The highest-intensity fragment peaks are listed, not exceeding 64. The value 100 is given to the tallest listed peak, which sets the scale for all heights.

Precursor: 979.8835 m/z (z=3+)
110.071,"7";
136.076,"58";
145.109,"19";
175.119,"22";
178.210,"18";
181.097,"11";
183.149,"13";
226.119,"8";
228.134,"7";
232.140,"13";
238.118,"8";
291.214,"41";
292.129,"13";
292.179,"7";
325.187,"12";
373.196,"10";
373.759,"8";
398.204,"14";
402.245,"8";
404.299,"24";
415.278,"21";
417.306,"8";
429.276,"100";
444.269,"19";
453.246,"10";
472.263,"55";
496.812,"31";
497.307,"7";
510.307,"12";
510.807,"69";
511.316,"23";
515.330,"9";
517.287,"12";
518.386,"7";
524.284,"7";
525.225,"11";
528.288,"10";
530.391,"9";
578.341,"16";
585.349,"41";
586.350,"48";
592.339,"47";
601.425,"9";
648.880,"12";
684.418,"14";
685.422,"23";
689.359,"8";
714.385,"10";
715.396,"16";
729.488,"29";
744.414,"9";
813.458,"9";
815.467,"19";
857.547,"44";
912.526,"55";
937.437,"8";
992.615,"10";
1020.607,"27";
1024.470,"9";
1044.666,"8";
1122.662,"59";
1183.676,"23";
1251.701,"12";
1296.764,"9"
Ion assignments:
  175.119 y1+ +R
  402.245 y3+ +VQ
  515.330 y4+ +L
  815.467 y7+ +TAQ
  912.526 y8+ +P
  1122.662 y10+ +PI
  1251.701 y11+ +E
  417.306 b1+ +(+144.10)-K(+144.10)
  530.391 b2+ +L
  601.425 b3+ +A
  729.488 b4+ +Q
  857.547 b5+ +Q
  429.276 b5++
  1020.607 b6+ +Y
  510.807 b6++
  1183.676 b7+ +Y
  592.339 b7++
  1296.764 b8+ +L
  648.880 b8++
  992.615 a6+
  228.134 int(VQ)
  292.129 int(QY)
  398.204 int(PTAQ)
  136.076 immonium Y
  145.109 intact tag
Potential peptides:
- (+144.10)-K(+144.10)LAQQYYLVYQEPIPTAQLVQR | 99%
Mods: an iTRAQ 4-plex tag on the N-terminus and an iTRAQ 4-plex tag on K1
Molecular formula: C131[13C]6H217N33[15N]2O36
Share of listed intensity explained: 53%
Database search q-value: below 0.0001
Species: Mus musculus
Observed mass: 2936.629 Da

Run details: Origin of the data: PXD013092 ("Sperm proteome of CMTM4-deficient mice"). Species: Mus musculus. Conditions of this sample: material: sperm; itraq mix: Cmtm4 knockout and wild type. Protease used: trypsin. MS/MS acquired on Q Exactive.